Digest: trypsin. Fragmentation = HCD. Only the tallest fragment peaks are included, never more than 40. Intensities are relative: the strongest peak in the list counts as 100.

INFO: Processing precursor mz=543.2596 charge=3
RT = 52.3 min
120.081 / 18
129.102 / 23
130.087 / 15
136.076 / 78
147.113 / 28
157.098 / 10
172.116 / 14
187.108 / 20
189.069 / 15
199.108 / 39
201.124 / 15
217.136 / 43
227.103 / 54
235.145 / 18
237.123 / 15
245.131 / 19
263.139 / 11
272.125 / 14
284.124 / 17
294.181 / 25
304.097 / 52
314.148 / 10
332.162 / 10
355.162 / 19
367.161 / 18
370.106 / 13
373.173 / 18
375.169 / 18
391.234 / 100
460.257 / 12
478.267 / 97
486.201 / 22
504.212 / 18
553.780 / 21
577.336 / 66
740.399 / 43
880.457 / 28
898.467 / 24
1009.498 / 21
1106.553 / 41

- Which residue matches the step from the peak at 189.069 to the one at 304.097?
  The residue matching the gap of 115.028 is aspartate (D), residue mass 115.027.

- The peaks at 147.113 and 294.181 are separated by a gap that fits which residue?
  A gap of 147.068 fits phenylalanine (F), residue mass 147.068.

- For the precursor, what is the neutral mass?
  Applying (m/z − 1.00728) × 3 yields 1626.757 Da.

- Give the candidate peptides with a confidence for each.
  * MGDVTPEGTYVSPFK	0.99

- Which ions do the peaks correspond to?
  147.113 is y1; 294.181 is y2; 391.234 is y3; 478.267 is y4; 577.336 is y5; 740.399 is y6; 898.467 is y8; 189.069 is b2; 304.097 is b3; 504.212 is b5; 129.102 is y1-H2O; 130.087 is y1-NH3; 460.257 is y4-H2O; 880.457 is y8-H2O; 1009.498 is y9-H2O; 1106.553 is y10-H2O; 553.780 is y10-H2O^2; 486.201 is b5-H2O; 187.108 is internal VS; 199.108 is internal TP; 201.124 is internal VT; 217.136 is internal PF-CO; 227.103 is internal PE; 235.145 is internal YV-CO; 245.131 is internal PF; 263.139 is internal YV; 272.125 is internal GDV; 284.124 is internal PEG; 314.148 is internal SPF-H2O; 332.162 is internal SPF; 373.173 is internal GDVT; 120.081 is imm. F; 136.076 is imm. Y

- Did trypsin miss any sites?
  No.

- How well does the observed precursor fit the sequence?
  The m/z should be 543.2606 in theory, so the error is -1.8 ppm.

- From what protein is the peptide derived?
  Peroxisomal acyl-coenzyme A oxidase 3 (ACOX3, O15254), residues 277 to 291.

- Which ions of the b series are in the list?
  b2, b3 and b5.